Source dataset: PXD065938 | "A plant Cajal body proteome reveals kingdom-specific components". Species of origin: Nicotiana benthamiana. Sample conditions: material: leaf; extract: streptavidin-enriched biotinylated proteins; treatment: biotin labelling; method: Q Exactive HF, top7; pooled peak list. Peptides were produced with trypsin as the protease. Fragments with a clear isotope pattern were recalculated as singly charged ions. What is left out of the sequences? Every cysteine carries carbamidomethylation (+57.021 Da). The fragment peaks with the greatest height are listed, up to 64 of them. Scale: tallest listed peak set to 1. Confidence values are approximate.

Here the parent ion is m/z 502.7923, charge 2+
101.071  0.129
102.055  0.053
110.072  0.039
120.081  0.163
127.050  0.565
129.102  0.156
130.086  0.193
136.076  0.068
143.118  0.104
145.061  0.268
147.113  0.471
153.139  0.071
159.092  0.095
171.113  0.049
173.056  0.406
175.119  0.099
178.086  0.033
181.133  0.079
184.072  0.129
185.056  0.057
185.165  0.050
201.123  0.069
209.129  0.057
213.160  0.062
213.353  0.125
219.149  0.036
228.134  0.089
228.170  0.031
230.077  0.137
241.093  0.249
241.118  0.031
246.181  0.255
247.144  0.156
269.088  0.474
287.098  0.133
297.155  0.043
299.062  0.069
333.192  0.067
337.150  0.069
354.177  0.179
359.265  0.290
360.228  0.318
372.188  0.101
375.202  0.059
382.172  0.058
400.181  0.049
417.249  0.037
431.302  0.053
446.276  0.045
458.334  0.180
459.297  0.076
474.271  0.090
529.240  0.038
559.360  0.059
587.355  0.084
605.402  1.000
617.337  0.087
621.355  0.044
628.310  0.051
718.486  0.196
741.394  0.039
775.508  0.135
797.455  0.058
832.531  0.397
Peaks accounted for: {"120.081": "imm. F", "129.102": "y1-H2O", "130.086": "y1-NH3", "143.118": "int. GI-CO", "145.061": "a2", "147.113": "y1", "171.113": "int. GI", "173.056": "b2", "185.165": "int. VL-CO", "213.160": "int. VL", "219.149": "int. FV-CO", "228.134": "int. GGI", "228.170": "y2-H2O", "230.077": "b3", "246.181": "y2", "247.144": "int. FV", "269.088": "b4-H2O", "287.098": "b4", "359.265": "y3", "360.228": "int. IFV", "372.188": "a5", "375.202": "int. GGIF", "382.172": "b5-H2O", "400.181": "b5", "417.249": "int. GIFV", "458.334": "y4", "459.297": "int. FVLV", "529.240": "b6-H2O", "605.402": "y5", "628.310": "b7-H2O", "718.486": "y6", "741.394": "b8-H2O", "775.508": "y7", "832.531": "y8"}
Sequence: GDGGIFVLVK (confidence 0.50); GDGGLFVLVK (confidence 0.50)
Leucine and isoleucine cannot be told apart here.